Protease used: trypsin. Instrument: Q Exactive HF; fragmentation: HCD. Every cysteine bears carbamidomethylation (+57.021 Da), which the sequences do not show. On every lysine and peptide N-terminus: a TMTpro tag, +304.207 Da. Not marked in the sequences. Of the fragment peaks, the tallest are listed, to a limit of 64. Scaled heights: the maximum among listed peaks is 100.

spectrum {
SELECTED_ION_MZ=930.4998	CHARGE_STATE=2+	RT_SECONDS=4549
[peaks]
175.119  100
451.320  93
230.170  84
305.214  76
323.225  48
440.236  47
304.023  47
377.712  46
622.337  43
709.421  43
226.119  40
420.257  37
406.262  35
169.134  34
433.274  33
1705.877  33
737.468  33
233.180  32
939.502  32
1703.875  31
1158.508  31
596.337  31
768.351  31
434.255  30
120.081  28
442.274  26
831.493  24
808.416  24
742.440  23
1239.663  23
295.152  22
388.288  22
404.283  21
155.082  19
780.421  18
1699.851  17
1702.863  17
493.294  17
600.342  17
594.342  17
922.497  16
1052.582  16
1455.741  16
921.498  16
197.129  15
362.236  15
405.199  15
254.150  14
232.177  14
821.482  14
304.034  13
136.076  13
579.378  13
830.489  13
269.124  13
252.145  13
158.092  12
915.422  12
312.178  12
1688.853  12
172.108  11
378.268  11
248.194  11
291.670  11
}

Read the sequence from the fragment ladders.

From precursor m/z 930.4998 and charge 2+, the neutral mass comes to 1858.985 Da.

Reading from the C-terminal end, the y series starts at water plus a proton (19.018):
y1 175.119: +156.101 = R
y2 312.178: +137.059 = H
y3 440.236: +128.058 = Q
y? 939.502: +499.266 = a stretch that the mass alone does not identify
y? 1052.582: +113.080 = L/I
Gap between the last y ion and the whole peptide (MH+): 807.41 = a stretch that the mass alone does not identify

Beginning at a proton (1.007), read the b ions from the N-terminus:
b1 406.262: +405.255 = T with the terminal +304.21
b2 493.294: +87.032 = S
b3 622.337: +129.043 = E
b4 808.416: +186.079 = W
b5 921.498: +113.082 = L/I

Result: TSEWL{499.266}QHR, incomplete where a mass is shown. Leu and Ile weigh the same, so both are written L.

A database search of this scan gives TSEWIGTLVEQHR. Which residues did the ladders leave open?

The gap of 499.266 is GTLVE, calculated 499.264.
Whole peptide: calculated 1858.986 Da, measured 1858.985.

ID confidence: very high
Marked peaks: 175.12 -> y1 +R; 312.18 -> y2 +H; 440.24 -> y3 +Q; 939.50 -> y8; 1052.58 -> y9 +I; 406.26 -> b1 +T; 493.29 -> b2 +S; 622.34 -> b3 +E; 808.42 -> b4 +W; 921.50 -> b5 +I; 158.09 -> y1-NH3; 295.15 -> y2-NH3; 378.27 -> a1; 594.34 -> a3; 780.42 -> a4; 305.21 -> cleaved tag; 922.50 -> b5 iso1